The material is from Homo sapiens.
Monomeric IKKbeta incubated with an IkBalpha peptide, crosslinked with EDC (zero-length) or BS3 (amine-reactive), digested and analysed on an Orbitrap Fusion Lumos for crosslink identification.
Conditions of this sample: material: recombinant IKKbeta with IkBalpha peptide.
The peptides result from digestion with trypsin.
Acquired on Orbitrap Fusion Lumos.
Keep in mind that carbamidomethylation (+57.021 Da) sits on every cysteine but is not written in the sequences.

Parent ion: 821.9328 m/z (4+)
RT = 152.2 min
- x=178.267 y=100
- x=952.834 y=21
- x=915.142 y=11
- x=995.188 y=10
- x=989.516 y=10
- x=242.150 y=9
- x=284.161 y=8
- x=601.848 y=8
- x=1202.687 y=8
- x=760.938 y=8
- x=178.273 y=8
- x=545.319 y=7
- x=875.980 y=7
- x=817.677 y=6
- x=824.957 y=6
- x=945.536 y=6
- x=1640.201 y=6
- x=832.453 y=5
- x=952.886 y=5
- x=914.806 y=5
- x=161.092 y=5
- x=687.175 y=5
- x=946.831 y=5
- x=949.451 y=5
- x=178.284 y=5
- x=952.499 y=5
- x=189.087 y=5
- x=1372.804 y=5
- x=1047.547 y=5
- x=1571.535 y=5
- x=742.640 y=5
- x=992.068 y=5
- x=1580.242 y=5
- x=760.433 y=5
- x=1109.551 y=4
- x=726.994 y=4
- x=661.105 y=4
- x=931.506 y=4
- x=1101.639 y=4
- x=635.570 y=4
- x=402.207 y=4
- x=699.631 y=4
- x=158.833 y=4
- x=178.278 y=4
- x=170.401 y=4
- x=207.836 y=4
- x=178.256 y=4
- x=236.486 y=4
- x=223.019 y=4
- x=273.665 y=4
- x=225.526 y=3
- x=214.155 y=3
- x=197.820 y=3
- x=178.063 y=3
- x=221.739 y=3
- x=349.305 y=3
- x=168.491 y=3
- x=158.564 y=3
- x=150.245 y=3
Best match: TSIQIDLEKYSEQTEFGITSDKLLLAWR (fairly confident, 90%)
Modified residues: none | Chemical formula: C148H234N36O48 | Monoisotopic mass: 3283.6976 Da | Mass error: +1.4 ppm | Share of listed intensity explained: 27% | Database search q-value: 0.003 | Species: Homo sapiens | Measured neutral mass: 3283.702 Da
Peak identities:
- x=178.267 y=100 "?"
- x=952.834 y=21 "?"
- x=915.142 y=11 "y23+++ isotope"
- x=995.188 y=10 "y25+++"
- x=989.516 y=10 "?"
- x=242.150 y=9 "?"
- x=284.161 y=8 "b3-H2O"
- x=601.848 y=8 "y10++"
- x=1202.687 y=8 "y10"
- x=760.938 y=8 "y13++ isotope"
- x=178.273 y=8 "?"
- x=545.319 y=7 "y4"
- x=875.980 y=7 "?"
- x=817.677 y=6 "parent-NH3++++"
- x=824.957 y=6 "y14++"
- x=945.536 y=6 "?"
- x=1640.201 y=6 "?"
- x=832.453 y=5 "?"
- x=952.886 y=5 "?"
- x=914.806 y=5 "y23+++"
- x=161.092 y=5 "a2"
- x=687.175 y=5 "?"
- x=946.831 y=5 "?"
- x=949.451 y=5 "?"
- x=178.284 y=5 "?"
- x=952.499 y=5 "y24+++"
- x=189.087 y=5 "b2"
- x=1372.804 y=5 "y12"
- x=1047.547 y=5 "y18++"
- x=1571.535 y=5 "?"
- x=742.640 y=5 "?"
- x=992.068 y=5 "?"
- x=1580.242 y=5 "?"
- x=760.433 y=5 "y13++"
- x=1109.551 y=4 "?"
- x=726.994 y=4 "?"
- x=661.105 y=4 "?"
- x=931.506 y=4 "?"
- x=1101.639 y=4 "y9"
- x=635.570 y=4 "?"
- x=402.207 y=4 "?"
- x=699.631 y=4 "?"
- x=158.833 y=4 "?"
- x=178.278 y=4 "?"
- x=170.401 y=4 "?"
- x=207.836 y=4 "?"
- x=178.256 y=4 "?"
- x=236.486 y=4 "?"
- x=223.019 y=4 "?"
- x=273.665 y=4 "?"
- x=225.526 y=3 "?"
- x=214.155 y=3 "?"
- x=197.820 y=3 "?"
- x=178.063 y=3 "?"
- x=221.739 y=3 "?"
- x=349.305 y=3 "?"
- x=168.491 y=3 "?"
- x=158.564 y=3 "?"
- x=150.245 y=3 "?"